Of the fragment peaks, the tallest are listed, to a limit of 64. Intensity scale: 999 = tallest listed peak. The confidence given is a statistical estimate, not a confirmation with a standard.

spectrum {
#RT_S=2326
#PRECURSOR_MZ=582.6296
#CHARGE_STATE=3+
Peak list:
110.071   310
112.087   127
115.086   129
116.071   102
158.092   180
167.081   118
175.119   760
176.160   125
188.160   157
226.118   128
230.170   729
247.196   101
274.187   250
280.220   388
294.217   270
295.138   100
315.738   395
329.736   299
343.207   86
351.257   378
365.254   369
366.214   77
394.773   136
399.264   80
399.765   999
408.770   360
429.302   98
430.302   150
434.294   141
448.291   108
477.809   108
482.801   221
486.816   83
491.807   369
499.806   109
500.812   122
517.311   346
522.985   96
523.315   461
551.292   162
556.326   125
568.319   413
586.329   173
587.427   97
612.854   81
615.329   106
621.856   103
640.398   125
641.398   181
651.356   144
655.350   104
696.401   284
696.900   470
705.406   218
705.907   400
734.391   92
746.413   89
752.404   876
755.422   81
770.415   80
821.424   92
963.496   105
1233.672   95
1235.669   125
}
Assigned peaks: 175.119 y1 +R | 274.187 y2 +V | 587.427 b1 +(tmt)-K(tmt) | 294.217 b1++ | 329.736 b2++ +A | 365.254 b3++ +A | 158.092 y1-NH3 | 343.207 y3-H3PO4 | 568.319 y5-H3PO4 | 655.350 y6-H3PO4 | 752.404 y7-H3PO4 | 399.765 b4-H3PO4++ | 448.291 b5-H3PO4++ | 491.807 b6-H3PO4++ | 112.087 immonium R-NH3 | 230.170 whole tag
ID: (tmt)-K(tmt)AAS(ph)PSPQS(ph)VR
Certainty: high, 90%
Alternatives: (tmt)-K(tmt)AAS(ph)PS(ph)PQSVR (very low, 10%)
These differ only in where the modification sits.
Modifications: a TMT 6/10/11-plex tag on the N-terminus, a TMT 6/10/11-plex tag on K1, phosphorylation on S4 and phosphorylation on S9 | Elemental formula: C63[13C]8H124N18[15N]2O26P2 | Monoisotopic mass: 1744.8680 Da | Error: -0.6 ppm | Share of listed intensity explained: 42% | Cleavages seen: 5 of 10 | Protein match: Serine/arginine repetitive matrix protein 1 (SRRM1, Q8IYB3) | Residues: 735-745 | Taxon: Homo sapiens | Order taken from the database: S4-S9

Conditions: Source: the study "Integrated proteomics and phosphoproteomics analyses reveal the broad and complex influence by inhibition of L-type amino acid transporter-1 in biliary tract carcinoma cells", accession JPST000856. Sample species: Homo sapiens. The peptides come from proteins digested with trypsin. Instrument: Q Exactive.